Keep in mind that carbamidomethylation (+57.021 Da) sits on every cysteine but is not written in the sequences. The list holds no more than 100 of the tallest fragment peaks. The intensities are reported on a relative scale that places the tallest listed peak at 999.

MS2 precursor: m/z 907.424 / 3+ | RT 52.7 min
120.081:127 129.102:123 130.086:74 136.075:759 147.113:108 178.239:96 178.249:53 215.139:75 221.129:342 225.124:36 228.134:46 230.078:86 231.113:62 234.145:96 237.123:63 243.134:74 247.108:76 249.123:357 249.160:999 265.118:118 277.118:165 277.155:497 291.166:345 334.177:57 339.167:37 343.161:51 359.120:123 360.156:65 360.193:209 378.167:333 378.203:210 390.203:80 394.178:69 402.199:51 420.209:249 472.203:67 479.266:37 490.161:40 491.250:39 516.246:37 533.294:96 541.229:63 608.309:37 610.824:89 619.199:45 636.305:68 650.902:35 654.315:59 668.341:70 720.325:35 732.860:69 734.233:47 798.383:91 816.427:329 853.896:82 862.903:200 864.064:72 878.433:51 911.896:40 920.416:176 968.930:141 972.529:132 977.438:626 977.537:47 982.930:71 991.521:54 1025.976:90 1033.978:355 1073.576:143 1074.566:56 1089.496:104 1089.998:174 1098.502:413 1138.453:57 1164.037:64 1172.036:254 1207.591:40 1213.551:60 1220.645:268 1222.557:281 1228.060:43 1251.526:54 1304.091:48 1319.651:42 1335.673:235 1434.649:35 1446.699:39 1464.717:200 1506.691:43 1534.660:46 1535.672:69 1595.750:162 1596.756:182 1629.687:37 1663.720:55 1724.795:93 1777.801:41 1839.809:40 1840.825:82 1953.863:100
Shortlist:
* LYTFEINDEMEDFTRPWIEGSK - 99%
PTMs: none
Molecular formula: C123H178N28O40S
Matched intensity: 88%
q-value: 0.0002
From protein: O-methyltransferase (CTM59_10785, A0A2M8TIG2)
Location: 84-105
Residues the ladder does not order: none
Fragment assignments: 147.113 y1; 234.145 y2; 291.166 y3; 420.209 y4; 533.294 y5; 360.193 y6++; 816.427 y7; 972.529 y8; 1073.576 y9; 1220.645 y10; 610.824 y10++; 1335.673 y11; 668.341 y11++; 1464.717 y12; 732.860 y12++; 1595.750 y13; 798.383 y13++; 1724.795 y14; 862.903 y14++; 1839.809 y15; 920.416 y15++; 1953.863 y16; 977.438 y16++; 1033.978 y17++; 1098.502 y18++; 1172.036 y19++; 1222.557 y20++; 1304.091 y21++; 277.155 b2; 378.203 b3; 654.315 b5; 129.102 y1-H2O; 130.086 y1-NH3; 402.199 y4-H2O; 1446.699 y12-H2O; 853.896 y14-H2O++; 911.896 y15-NH3++; 968.930 y16-NH3++; 1089.496 y18-H2O++; 1089.998 y18-NH3++; 1213.551 y20-H2O++; 636.305 b5-H2O; 1629.687 b13-H2O; 249.160 a2; 215.139 int(EI-CO); 221.129 int(TF-CO); 225.124 int(EI-H2O); 228.134 int(IN); 230.078 int(ND); 231.113 int(TF-H2O); 237.123 int(YT-CO); 243.134 int(EI); 247.108 int(YT-H2O); 249.123 int(TF); 265.118 int(YT); 277.118 int(FE); 343.161 int(IND); 359.120 int(NDE); 360.156 int(TFE-H2O); 378.167 int(TFE); 390.203 int(FEI); 472.203 int(EIND); 490.161 int(NDEM); 491.250 int(TFEI); 541.229 int(YTFE); 120.081 imm. F; 136.075 imm. Y; 1596.756 y13 M+1; 1840.825 y15 M+1

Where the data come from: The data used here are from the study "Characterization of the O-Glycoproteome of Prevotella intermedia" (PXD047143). The sample derives from Prevotella intermedia ATCC 25611 = DSM 20706. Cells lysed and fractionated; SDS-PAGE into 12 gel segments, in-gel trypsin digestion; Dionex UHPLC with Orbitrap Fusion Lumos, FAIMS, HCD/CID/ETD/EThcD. Sample details: strain: ATCC 25611. Proteins were subjected to digestion with trypsin. Mass spectrometer Orbitrap Fusion Lumos, fragmentation HCD.